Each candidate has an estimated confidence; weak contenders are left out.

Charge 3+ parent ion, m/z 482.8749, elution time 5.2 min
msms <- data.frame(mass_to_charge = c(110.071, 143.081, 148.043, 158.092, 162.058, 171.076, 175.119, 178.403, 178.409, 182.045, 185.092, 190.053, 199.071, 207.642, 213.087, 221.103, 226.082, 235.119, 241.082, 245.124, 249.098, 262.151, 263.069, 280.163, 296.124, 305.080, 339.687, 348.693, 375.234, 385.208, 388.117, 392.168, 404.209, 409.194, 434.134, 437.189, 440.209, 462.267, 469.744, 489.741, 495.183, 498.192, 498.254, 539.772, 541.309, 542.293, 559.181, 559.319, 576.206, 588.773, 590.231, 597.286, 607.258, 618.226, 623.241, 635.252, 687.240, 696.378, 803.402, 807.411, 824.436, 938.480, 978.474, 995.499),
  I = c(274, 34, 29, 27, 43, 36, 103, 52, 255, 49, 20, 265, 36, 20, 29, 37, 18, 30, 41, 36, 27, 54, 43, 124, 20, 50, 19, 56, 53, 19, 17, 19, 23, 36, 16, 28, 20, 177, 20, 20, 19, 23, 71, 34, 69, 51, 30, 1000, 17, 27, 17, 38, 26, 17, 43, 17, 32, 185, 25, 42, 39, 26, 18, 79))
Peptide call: [Acetyl]-M[Oxidation]DM[Oxidation]GNQHPSISR
Certainty: 99%
PTMs: acetylation on the N-terminus, oxidation on M1 and oxidation on M3 | Bond coverage: 11 of 11 | Organism: Homo sapiens | Measured neutral mass: 1445.603 Da | Residues whose order the peaks leave open: none
Peak annotations: 175.119 y1, 262.151 y2, 375.234 y3, 462.267 y4, 559.319 y5, 280.163 y5^2, 696.378 y6, 348.693 y6^2, 824.436 y7, 938.480 y8, 469.744 y8^2, 995.499 y9, 498.254 y9^2, 190.053 b1, 305.080 b2, 158.092 y1-NH3, 245.124 y2-NH3, 541.309 y5-H2O, 542.293 y5-NH3, 339.687 y6-H2O^2, 807.411 y7-NH3, 404.209 y7-NH3^2, 978.474 y9-NH3, 489.741 y9-NH3^2, 241.082 b2-CH4SO, 388.117 b3-CH4SO, 559.181 b5-CH4SO, 687.240 b6-CH4SO, 162.058 a1, 185.092 internal-PS, 235.119 internal-HP, 263.069 internal-DM[Oxidation], 385.208 internal-PSIS, 434.134 internal-DM[Oxidation]GN, 437.189 internal-GNQH, 110.071 imm. H

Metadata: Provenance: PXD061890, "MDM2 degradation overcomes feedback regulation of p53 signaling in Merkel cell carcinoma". Sample organism: Homo sapiens. The study tests whether degrading MDM2 (KTX-049, KT-253) activates p53 more potently than inhibiting it (DS-3032) in Merkel cell carcinoma. In this dataset, virus-positive MCC cell lines MKL-1 and WaGa were treated in triplicate with DMSO, KTX-049 or DS-3032 for 1 or 24 h. Their proteomes were profiled by TMT multiplexing, with each run being one fraction of a cell-line plex. The proteins underwent trypsin digestion. MS instrument: Orbitrap Fusion Lumos | fragmentation: HCD.